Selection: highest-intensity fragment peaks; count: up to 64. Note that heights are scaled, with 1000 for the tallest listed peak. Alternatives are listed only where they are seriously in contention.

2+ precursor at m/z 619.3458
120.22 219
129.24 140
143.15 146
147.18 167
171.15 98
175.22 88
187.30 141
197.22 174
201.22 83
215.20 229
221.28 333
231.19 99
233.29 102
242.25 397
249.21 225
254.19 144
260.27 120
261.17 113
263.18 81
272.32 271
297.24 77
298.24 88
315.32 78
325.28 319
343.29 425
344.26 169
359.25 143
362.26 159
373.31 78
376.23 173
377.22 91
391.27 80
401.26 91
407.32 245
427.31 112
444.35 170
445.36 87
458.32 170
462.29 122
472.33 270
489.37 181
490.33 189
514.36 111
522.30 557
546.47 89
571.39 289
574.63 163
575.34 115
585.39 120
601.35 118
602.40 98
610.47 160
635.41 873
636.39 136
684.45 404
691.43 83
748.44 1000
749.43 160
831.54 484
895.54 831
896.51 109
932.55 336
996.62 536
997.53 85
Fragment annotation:
y1	147.18
y2	260.27
y3	407.32
y4	522.30
y5	635.41
y6	748.44
y7	895.54
y8	996.62
b3	242.25
b4	343.29
b5	490.33
b8	831.54
b4-18	325.28
b5-18	472.33
b6-18	585.39
a4	315.32
a5	462.29
b2 or y1-18	129.24
parent-18(2+)	610.47
F immonium	120.22
y5 isotope	636.39
y6 isotope	749.43
y7 isotope	896.51
y8 isotope	997.53
Top hit: AGLTFLIDM(ox)IK
Match probability: 99%
Modifications: oxidation on M9
Chemical formula: C57H96N12O16S
Calculated mass: 1236.6788 Da
Matched intensity: 56%
Backbone bonds with an ion: 8 of 10
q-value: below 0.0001
Precursor neutral mass: 1236.677 Da
Order taken from the database: A1-L3

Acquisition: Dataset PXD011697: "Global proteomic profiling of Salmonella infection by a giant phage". Cells pelleted, boiled in SDS buffer, separated on 12% SDS-PAGE, each lane cut into six slices, reduced (TCEP), alkylated (iodoacetamide), trypsin digested in gel; HPLC-ESI-MS/MS on Orbitrap Fusion Lumos. Sample conditions: organism: Salmonella enterica serovar Typhimurium; material: cells; medium: M9CA medium with glucose. Protein cleavage by trypsin. What were the spectra measured on? Orbitrap Fusion Lumos. The fragment scans are low resolution (about ±0.5 m/z).